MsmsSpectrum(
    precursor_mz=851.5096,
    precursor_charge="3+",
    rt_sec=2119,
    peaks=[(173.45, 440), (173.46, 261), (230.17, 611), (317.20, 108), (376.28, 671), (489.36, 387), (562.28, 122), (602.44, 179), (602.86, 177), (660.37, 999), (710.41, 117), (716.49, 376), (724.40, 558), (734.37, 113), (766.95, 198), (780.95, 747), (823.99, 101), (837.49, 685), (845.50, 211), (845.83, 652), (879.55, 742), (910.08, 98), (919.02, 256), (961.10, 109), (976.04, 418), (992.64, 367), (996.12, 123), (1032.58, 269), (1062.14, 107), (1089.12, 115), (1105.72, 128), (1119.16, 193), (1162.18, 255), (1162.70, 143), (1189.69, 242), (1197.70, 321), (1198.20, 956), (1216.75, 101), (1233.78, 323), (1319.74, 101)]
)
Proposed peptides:
1) (tmt)-SNMATLK(tmt)DQLIYNLLK(tmt) (99%)
Modifications: a TMT 6/10/11-plex tag on the N-terminus, a TMT 6/10/11-plex tag on K7 and a TMT 6/10/11-plex tag on K16
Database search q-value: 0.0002
Peaks accounted for: 230.17 cleaved tag; 317.20 b1; 376.28 y1; 489.36 y2; 562.28 b3; 602.44 y3; 602.86 b7++; 660.37 b8++; 716.49 y4; 724.40 b9++; 734.37 b5; 780.95 b10++; 837.49 b11++; 845.50 precursor-H2O+++; 845.83 precursor-NH3+++; 879.55 y5; 910.08 y11++; 919.02 b12++; 976.04 b13++; 992.64 y6; 996.12 y13++; 1032.58 b14++; 1089.12 b15++; 1105.72 y7; 1216.75 y8-NH3; 1233.78 y8; 1319.74 b8

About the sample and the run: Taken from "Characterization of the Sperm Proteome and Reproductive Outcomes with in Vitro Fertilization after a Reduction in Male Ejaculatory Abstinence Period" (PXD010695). Sample from Homo sapiens. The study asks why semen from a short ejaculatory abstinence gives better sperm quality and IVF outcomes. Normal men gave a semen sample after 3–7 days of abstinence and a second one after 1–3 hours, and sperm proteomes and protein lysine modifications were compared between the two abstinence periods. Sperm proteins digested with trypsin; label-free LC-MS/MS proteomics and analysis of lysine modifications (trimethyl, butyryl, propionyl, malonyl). Conditions of this sample: material: sperm from semen; clinical group: normal. The peptides result from digestion with trypsin. Acquisition: HCD on Orbitrap Fusion.